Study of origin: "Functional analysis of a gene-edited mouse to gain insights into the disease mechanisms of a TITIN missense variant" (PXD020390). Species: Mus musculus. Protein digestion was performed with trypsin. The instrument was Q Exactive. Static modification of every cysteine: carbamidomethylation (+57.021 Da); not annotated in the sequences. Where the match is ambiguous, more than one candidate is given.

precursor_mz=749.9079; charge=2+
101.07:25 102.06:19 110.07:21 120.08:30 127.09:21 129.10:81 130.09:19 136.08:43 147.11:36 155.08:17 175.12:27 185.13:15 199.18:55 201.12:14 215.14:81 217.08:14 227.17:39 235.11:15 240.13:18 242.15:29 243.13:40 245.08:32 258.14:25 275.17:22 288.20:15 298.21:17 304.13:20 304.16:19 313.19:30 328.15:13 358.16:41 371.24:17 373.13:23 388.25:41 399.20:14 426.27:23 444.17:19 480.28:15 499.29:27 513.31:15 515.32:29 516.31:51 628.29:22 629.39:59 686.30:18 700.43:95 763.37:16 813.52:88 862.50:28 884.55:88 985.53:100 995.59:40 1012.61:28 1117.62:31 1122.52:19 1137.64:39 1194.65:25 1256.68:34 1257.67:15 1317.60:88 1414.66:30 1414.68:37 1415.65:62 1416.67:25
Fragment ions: 700.43 y6, 884.55 y8, 813.52 y7, 215.14 a2, 129.10 y1-H2O, 629.39 y5, 516.31 y4, 358.16 b3, 388.25 y3, 995.59 y9-NH3, 243.13 b2, 147.11 y1, 1256.68 y11, 313.19 internal QAL, 1012.61 y9, 499.29 y4-NH3, 101.07 immonium Q, 258.14 y2-NH3, 373.13 internal DEQ, 426.27 internal LALQ, 275.17 y2, 102.06 immonium E, 444.17 internal DEQA, 130.09 y1-NH3, 686.30 b6, 298.21 internal LAL
First choice: IEDEQALALQLQK
Conf.: confident, 99%
Mods: none
Mass error: -1.8 ppm
Protein: Myosin-6 (Myh6, Q02566)
Location: 1096-1108
Residues the ladder does not order: I1-E2